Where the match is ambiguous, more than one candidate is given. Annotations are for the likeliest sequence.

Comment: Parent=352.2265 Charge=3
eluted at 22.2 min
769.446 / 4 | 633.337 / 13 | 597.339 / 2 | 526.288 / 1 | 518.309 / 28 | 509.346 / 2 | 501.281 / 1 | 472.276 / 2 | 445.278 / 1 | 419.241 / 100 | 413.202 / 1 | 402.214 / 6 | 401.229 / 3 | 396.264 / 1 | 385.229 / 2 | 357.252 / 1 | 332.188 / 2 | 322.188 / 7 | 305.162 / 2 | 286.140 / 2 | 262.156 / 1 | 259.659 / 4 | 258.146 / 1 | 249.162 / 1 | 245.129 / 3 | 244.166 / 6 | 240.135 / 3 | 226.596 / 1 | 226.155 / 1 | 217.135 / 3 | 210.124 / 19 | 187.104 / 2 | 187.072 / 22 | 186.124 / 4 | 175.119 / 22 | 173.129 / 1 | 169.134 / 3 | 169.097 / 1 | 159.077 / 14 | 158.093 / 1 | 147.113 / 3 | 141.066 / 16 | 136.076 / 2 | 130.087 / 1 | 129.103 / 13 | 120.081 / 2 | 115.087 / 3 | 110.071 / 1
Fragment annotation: y(1) +K = 147.113 | y(4) +LGQ = 445.278 | b(2) +KP = 226.155 | b(4) +LG = 396.264 | b(5) +L = 509.346 | y(1)-H2O = 129.103 | y(1)-NH3 = 130.087 | y(2)-NH3 = 258.146
Possible sequences:
#1 KPLGLTLGQK | high
Formula: C48H87N13O13 | Backbone bonds with an ion: 5 of 9

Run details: Sampled organism(s): Arabidopsis thaliana. Experimental condition: strain: Col-0; genotype: wild type; treatment: 15N metabolic labelling. Peptides were produced with trypsin as the protease. The measurements used Orbitrap Exploris 240 as the mass spectrometer and HCD for fragmentation.